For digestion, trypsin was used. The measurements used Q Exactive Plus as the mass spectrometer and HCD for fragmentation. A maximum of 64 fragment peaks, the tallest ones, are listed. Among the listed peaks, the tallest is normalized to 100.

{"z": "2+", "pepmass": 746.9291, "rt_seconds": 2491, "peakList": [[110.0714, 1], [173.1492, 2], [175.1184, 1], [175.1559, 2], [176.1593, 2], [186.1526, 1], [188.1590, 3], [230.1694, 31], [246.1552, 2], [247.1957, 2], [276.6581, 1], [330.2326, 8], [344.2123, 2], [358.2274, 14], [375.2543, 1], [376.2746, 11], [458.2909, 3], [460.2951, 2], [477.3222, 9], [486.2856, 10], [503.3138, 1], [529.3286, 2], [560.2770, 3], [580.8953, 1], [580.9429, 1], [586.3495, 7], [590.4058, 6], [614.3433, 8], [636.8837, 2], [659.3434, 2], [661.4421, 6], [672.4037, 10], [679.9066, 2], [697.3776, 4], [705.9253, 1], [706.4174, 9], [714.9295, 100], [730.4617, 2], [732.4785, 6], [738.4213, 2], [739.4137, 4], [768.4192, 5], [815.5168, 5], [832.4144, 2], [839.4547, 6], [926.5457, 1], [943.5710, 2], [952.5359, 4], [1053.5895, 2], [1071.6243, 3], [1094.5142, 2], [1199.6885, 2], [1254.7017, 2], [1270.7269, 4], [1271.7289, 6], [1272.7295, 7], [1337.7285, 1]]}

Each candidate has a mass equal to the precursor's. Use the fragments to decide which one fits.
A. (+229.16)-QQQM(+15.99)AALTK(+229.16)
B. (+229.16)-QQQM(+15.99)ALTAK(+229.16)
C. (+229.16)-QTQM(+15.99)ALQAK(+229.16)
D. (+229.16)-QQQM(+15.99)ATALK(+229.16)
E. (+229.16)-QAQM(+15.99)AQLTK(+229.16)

The answer is A. Matched b and y ion counts: 9 for A, 7 for B, 2 for C, 7 for D and 4 for E.

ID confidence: 99%
Peak labels: 230.1694 whole tag, 330.2326 a1, 358.2274 b1, 376.2746 y1, 458.2909 a2, 460.2951 y2-NH3, 477.3222 y2, 486.2856 b2, 586.3495 a3, 590.4058 y3, 614.3433 b3, 661.4421 y4, 697.3776 b4-CH4SO, 714.9295 precursor-CH4SO++, 732.4785 y5, 738.4213 precursor-NH3++, 768.4192 b5-CH4SO, 815.5168 y6-CH4SO, 832.4144 b5, 839.4547 b6-CH4SO, 943.5710 y7-CH4SO, 952.5359 b7-CH4SO, 1053.5895 b8-CH4SO